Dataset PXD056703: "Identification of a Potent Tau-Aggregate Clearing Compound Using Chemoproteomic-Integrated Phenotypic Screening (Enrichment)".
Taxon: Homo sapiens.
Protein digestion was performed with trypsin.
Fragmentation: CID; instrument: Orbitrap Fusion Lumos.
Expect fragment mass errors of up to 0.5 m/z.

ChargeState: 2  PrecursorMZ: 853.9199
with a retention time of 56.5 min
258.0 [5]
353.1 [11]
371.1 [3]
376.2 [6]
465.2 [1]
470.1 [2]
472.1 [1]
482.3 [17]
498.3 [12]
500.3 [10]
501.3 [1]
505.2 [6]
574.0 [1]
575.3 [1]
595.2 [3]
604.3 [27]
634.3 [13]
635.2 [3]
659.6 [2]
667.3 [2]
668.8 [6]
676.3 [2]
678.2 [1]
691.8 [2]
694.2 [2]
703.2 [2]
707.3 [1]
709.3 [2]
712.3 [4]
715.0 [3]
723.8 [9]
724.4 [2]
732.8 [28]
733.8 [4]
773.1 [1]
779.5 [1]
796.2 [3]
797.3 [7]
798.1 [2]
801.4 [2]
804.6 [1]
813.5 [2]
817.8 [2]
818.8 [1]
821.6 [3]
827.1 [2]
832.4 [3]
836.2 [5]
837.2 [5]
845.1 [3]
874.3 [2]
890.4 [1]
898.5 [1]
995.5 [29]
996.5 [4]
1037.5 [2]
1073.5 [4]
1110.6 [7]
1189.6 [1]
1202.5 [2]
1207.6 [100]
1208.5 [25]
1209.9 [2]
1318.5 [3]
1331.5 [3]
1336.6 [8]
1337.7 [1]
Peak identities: 1207.6 -> y8, 995.5 -> y6, 732.8 -> y10++, 604.3 -> y8++, 1208.5 -> y8 isotope, 482.3 -> b4-H2O, 634.3 -> y3, 498.3 -> y6++, 353.1 -> b3-H2O, 500.3 -> b4, 723.8 -> y10-H2O++, 1336.6 -> y9, 1110.6 -> y7, 797.3 -> y4, 505.2 -> y2, 376.2 -> y1, 668.8 -> y9++, 1073.5 -> b9, 712.3 -> b6, 996.5 -> y6 isotope, 371.1 -> b3, 1318.5 -> y9-H2O, 1331.5 -> b11, 845.1 -> prec-H2O++, 635.2 -> y3 isotope, 1202.5 -> b10, 694.2 -> b6-H2O, 1337.7 -> y9 isotope, 501.3 -> b4 isotope
Proposed peptides:
1. EIQEPDPTYEEK[TMT6plex] | 0.99
Explained intensity: 82%
Protein: SWI/SNF-related matrix-associated actin-dependent regulator of chromatin subfamily A member 5 (SMARCA5, O60264)
Location: 72-83